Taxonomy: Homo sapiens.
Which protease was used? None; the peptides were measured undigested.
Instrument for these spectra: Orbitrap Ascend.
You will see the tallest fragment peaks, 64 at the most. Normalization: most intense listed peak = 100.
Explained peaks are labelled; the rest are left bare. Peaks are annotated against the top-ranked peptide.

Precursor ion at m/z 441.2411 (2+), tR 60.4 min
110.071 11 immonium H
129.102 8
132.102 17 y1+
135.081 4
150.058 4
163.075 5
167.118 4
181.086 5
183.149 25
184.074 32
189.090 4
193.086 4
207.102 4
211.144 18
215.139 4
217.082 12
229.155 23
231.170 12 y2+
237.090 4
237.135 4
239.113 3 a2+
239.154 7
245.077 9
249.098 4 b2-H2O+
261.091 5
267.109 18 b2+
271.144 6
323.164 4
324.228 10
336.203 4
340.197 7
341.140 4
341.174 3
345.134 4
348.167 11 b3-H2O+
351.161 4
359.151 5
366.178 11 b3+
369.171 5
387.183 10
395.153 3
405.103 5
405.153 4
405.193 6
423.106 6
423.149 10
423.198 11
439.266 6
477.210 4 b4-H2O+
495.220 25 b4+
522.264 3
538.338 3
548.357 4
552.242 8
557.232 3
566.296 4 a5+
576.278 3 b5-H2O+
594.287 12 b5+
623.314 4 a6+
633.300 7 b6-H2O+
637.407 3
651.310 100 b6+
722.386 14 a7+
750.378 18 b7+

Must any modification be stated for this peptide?
No, none.

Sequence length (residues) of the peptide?
Number of residues: 8.

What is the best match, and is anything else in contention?
HEVEVGVL
Certainty: 0.99

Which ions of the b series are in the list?
b2, b3, b4, b5, b6 and b7.

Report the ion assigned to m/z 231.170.
The signal at m/z 231.170 corresponds to y2+, namely the last 2 residues (VL), charge 1+.